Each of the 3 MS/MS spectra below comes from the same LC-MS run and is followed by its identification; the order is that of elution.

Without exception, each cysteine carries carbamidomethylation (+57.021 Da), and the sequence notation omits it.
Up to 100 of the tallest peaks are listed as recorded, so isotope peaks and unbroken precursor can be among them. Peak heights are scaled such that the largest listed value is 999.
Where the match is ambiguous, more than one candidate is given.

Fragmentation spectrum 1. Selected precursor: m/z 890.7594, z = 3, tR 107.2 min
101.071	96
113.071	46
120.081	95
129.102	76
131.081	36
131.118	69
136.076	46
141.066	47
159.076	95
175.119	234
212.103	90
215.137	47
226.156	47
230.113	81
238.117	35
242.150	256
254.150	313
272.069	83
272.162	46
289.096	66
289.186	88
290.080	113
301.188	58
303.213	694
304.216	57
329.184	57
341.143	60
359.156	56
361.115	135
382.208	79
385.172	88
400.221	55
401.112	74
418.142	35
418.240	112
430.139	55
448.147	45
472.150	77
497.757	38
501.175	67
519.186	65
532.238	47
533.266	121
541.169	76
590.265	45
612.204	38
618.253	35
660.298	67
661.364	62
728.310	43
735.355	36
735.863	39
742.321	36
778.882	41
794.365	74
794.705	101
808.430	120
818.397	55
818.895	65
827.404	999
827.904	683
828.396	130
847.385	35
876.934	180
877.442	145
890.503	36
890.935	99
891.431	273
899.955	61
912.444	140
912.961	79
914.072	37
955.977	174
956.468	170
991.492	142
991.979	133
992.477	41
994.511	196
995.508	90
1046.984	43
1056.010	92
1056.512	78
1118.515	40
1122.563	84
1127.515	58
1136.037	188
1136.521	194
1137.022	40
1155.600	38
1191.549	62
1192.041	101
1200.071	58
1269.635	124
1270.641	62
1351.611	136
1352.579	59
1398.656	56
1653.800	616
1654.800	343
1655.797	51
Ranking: {"GTLQCEASAVPSAEFQWFKDDKR": "confident"}
Chemical formula: C117H176N32O38S
Cleavages seen: 21 of 22
Marked peaks: 827.404 [y13++], 303.213 [y2+], 827.904 [y13++ isotope], 1653.800 [y13+], 1654.800 [y13+ isotope], 254.150 [b3-H2O+], 242.150 [internal LQ], 175.119 [y1+], 994.511 [y7+], 1136.037 [y19++], 876.934 [y14++], 955.977 [y16++], 877.442 [y14++ isotope], 991.492 [y17++], 912.444 [y15++], 361.115 [internal CEA], 1269.635 [y9+], 533.266 [y4+], 808.430 [y6+], 290.080 [internal CE], 418.240 [y3+], 1192.041 [y20-NH3++ isotope], 101.071 [imm. Q], 159.076 [b2+], 120.081 [imm. F], 1056.010 [y18++], 995.508 [y7+ isotope], 212.103 [internal ASA-H2O], 385.172 [internal PSAE], 1122.563 [y8+], 272.069 [internal CE-H2O], 230.113 [internal ASA], 382.208 [b4-H2O+], 1056.512 [y18++ isotope], 660.298 [internal PSAEFQ], 289.096 [internal QC], 818.895 [y13-NH3++], 1270.641 [y9+ isotope], 661.364 [y5+], 1191.549 [y20-NH3++], 1200.071 [y20++], 1127.515 [y19-NH3++], 329.184 [internal ASAV], 304.216 [y2+ isotope], 359.156 [internal KDD], 1398.656 [y10+], 818.397 [y13-H2O++], 400.221 [b4+], 1655.797 [y13+ 2nd isotope], 141.066 [b2-H2O+], 215.137 [internal TL], 532.238 [internal PSAEF], 272.162 [b3+], 448.147 [internal CEAS], 778.882 [y12++], 1118.515 [b20-NH3++], 735.863 [y11++ isotope], 497.757 [y7++], 735.355 [y11++], 742.321 [b7-H2O+], 131.081 [a2+], 418.142 [internal QCE]

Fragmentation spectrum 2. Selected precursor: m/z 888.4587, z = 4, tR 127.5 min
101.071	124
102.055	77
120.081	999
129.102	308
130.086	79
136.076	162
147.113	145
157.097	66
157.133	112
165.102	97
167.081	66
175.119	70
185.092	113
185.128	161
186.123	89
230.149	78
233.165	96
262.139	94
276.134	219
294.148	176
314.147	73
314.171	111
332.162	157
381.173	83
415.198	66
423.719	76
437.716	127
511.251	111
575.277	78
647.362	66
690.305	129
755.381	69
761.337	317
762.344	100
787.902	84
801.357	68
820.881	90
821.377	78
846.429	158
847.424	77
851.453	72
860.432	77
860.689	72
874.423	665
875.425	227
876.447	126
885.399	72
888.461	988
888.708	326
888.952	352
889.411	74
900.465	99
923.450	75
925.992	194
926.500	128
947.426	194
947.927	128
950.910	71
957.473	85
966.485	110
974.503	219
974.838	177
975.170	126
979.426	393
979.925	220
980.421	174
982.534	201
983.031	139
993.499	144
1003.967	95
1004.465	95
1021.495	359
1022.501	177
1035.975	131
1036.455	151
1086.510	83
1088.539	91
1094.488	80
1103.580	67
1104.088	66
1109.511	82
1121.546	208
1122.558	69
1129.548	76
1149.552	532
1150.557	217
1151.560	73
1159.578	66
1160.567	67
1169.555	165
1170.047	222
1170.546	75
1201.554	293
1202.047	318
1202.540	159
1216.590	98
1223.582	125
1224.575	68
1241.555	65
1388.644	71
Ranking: {"IAEMGKPVLGENNRLEVIIEESYDFKNTVDK": "confident"}
Chemical formula: C156H252N40O52S
Cleavages seen: 12 of 30
Marked peaks: 120.081 [imm. F], 888.461 [prec++++], 888.952 [prec++++ 2nd isotope], 888.708 [prec++++ isotope], 129.102 [y1-H2O+], 974.503 [y25+++], 982.534 [b18++], 925.992 [b17++], 974.838 [y25+++ isotope], 136.076 [imm. Y], 185.128 [b2+], 147.113 [y1+], 983.031 [b18++ isotope], 926.500 [b17++ isotope], 876.447 [b16++], 975.170 [y25+++ 2nd isotope], 157.133 [a2+], 314.171 [b3+], 966.485 [y8+], 900.465 [y15++], 1216.590 [y10+], 262.139 [y2+], 130.086 [y1-NH3+], 102.055 [imm. E], 1129.548 [y9+], 851.453 [y7+]
Likely interfering peptide: FRCPEALFQPSFLGMESCGIHETTFNSIM(+15.99)K, charge 4, m/z 888.41; its peaks: 294.148 [y2+], 690.305 [b5+], 761.337 [b6+], 874.423 [b7+], 957.473 [y8+], 1021.495 [b8+], 1086.510 [y9+], 1149.552 [b9+]

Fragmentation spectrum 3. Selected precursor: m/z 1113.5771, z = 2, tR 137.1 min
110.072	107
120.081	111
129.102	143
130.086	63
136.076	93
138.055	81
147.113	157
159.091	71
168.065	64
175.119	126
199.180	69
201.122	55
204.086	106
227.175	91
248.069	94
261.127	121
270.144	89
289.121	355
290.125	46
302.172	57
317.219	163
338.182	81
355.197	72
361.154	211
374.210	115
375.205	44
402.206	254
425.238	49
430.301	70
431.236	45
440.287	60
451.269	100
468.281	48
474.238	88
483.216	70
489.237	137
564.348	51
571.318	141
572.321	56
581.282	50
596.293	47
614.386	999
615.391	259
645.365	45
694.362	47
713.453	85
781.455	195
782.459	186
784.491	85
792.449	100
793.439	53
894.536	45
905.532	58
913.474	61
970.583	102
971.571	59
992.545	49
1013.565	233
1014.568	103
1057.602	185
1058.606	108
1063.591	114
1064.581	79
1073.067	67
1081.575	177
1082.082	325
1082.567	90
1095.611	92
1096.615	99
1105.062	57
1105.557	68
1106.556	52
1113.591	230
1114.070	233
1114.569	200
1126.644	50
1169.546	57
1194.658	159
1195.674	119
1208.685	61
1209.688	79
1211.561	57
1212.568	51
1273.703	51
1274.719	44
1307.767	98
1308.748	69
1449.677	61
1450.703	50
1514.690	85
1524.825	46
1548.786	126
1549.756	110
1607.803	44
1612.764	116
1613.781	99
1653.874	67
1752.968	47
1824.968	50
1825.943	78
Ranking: {"LLEYTDSNNIASLFLTAANR": "probable"}
Chemical formula: C98H156N26O33
Cleavages seen: 8 of 19
Marked peaks: 175.119 [y1+], 1063.591 [y10+], 120.081 [imm. F], 792.449 [y7+], 136.076 [imm. Y], 227.175 [b2+], 199.180 [a2+], 1105.557 [prec-NH3++ isotope], 905.532 [y8+], 1105.062 [prec-NH3++], 1273.703 [y12-NH3+], 992.545 [y9+], 694.362 [y13-NH3++], 431.236 [y4+], 645.365 [y6+]
Likely interfering peptide: SIHIILDLTPNYQGQNAWFLPAQADIVATK, charge 3, m/z 1113.26; its peaks: 147.113 [y1+], 201.122 [b2+], 338.182 [b3+], 451.269 [b4+], 564.348 [b5+], 1013.565 [y10+], 1126.644 [y11+]

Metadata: The analysed material came from Mus musculus. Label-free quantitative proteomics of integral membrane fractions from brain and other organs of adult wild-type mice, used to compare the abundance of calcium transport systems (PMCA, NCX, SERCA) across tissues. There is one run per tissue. Sample details: genotype: wild type; material: forebrain; extract: integral membrane fraction (carbonate-extracted); time: adult. Protease used: trypsin.